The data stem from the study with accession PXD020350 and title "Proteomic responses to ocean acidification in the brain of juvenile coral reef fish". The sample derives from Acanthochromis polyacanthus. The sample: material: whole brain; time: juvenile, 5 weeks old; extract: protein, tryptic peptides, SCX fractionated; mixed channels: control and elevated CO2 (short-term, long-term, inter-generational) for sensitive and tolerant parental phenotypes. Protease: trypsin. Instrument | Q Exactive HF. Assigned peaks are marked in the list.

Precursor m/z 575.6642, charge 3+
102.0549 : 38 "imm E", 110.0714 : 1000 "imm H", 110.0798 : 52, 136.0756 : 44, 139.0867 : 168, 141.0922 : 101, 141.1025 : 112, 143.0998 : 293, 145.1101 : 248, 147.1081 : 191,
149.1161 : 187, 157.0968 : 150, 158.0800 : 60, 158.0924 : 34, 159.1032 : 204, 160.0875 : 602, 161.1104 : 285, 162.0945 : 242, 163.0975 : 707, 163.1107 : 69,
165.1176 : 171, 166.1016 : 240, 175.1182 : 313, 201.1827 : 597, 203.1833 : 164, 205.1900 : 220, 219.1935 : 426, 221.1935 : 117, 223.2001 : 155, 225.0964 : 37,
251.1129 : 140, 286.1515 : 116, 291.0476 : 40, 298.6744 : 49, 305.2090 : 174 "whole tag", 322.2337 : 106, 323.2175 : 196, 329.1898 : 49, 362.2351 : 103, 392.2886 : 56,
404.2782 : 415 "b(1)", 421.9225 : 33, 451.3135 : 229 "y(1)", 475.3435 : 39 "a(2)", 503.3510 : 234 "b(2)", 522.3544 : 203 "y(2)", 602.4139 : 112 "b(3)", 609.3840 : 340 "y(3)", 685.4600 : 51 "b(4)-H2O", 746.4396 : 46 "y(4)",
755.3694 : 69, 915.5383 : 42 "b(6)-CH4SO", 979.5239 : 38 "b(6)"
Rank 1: (+304.21)-VVVTM(+15.99)EHSAK(+304.21)
ID confidence: 0.99
Precursor error: -2.6 ppm; Explained intensity: 29%; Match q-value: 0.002; Residues whose order the peaks leave open: T4-E6